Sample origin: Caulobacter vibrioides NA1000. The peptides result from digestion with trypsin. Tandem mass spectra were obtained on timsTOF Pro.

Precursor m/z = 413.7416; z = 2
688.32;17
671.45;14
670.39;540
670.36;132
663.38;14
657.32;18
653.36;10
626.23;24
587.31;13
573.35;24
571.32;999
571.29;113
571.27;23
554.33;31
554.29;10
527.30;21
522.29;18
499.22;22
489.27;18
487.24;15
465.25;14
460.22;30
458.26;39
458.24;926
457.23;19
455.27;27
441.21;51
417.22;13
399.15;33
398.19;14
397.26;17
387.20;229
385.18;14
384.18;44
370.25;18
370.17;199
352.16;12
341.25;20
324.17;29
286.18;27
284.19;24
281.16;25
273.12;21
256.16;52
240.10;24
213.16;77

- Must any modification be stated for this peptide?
  Nope.

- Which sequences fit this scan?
  GVVIAPDR
Confidence: 99%

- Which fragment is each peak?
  {"y3 +PDR": 387.20, "y4 +A": 458.24, "y5 +I": 571.32, "y6 +V": 670.39, "b3 +GVV": 256.16, "y2-NH3": 273.12, "y3-NH3": 370.17, "y4-NH3": 441.21, "y5-NH3": 554.29, "y6-NH3": 653.36, "internal-VI": 213.16}

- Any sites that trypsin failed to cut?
  None present.

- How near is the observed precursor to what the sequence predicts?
  Against the calculated m/z of 413.7427, the error is -2.7 ppm.

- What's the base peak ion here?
  m/z: 571.32 | Ion: y5 | Description: the last 5 residues (IAPDR), charge 1+